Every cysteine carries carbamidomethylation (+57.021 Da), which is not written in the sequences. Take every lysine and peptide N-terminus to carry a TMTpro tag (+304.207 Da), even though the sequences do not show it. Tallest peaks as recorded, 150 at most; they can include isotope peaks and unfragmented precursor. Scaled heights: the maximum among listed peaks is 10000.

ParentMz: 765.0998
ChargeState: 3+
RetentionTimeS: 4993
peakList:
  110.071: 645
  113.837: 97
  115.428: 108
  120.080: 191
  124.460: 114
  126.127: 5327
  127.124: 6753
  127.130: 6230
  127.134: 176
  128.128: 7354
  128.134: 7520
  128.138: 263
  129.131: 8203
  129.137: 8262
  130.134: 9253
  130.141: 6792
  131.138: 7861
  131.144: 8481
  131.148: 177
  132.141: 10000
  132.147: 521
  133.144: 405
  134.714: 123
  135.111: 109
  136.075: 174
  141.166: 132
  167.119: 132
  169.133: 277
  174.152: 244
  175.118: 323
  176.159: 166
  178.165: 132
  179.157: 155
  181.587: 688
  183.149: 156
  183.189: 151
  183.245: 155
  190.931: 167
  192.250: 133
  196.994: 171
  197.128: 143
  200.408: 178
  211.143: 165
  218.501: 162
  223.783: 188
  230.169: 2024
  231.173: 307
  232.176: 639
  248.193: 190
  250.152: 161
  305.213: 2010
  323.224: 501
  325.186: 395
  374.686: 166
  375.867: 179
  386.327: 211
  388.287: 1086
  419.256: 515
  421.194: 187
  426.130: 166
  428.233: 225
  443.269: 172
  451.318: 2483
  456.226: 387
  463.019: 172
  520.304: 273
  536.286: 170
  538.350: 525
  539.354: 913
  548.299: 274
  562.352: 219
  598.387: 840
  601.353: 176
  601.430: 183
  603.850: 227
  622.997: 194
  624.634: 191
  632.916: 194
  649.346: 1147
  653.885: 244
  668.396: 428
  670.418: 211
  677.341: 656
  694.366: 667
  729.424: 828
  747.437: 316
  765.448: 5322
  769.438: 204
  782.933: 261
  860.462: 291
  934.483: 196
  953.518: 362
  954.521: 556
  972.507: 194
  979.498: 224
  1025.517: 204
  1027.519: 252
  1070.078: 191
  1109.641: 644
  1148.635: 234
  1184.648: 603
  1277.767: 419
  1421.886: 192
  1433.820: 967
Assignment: NEEKPVQMMFK
Estimated probability: 0.99
Chemical formula: C84[13C]21H172N18[15N]6O27S2; Calculated mass: 2292.2792 Da; Mass error: -0.7 ppm; Intensity explained: 81%; Measured neutral mass: 2292.278 Da; Residues the ladder does not order: V6-Q7
Matched peaks: 120.08 -> imm(F), 126.13 -> reporter ion, 127.12 -> reporter ion, 127.13 -> reporter ion, 127.13 -> reporter ion, 128.13 -> reporter ion, 128.13 -> reporter ion, 128.14 -> reporter ion, 129.13 -> reporter ion, 129.14 -> reporter ion, 130.13 -> reporter ion, 130.14 -> reporter ion, 131.14 -> reporter ion, 131.14 -> reporter ion, 131.15 -> reporter ion, 132.14 -> reporter ion, 132.15 -> reporter ion, 133.14 -> reporter ion, 305.21 -> tag ion, 325.19 -> internal PVQ, 419.26 -> b1, 451.32 -> y1, 456.23 -> internal PVQM, 520.30 -> a2, 548.30 -> b2, 598.39 -> y2, 603.85 -> b5(2+), 649.35 -> a3, 677.34 -> b3, 729.42 -> y3, 782.93 -> b8(2+), 860.46 -> y4, 1109.64 -> b4, 1184.65 -> y7, 1433.82 -> b7

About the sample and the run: Species of origin: Mus musculus. Recorded for this sample: material: chondrocytes; extract: total protein (unenriched); fraction: 12. enzyme=trypsin. Instrument: Orbitrap Fusion Lumos.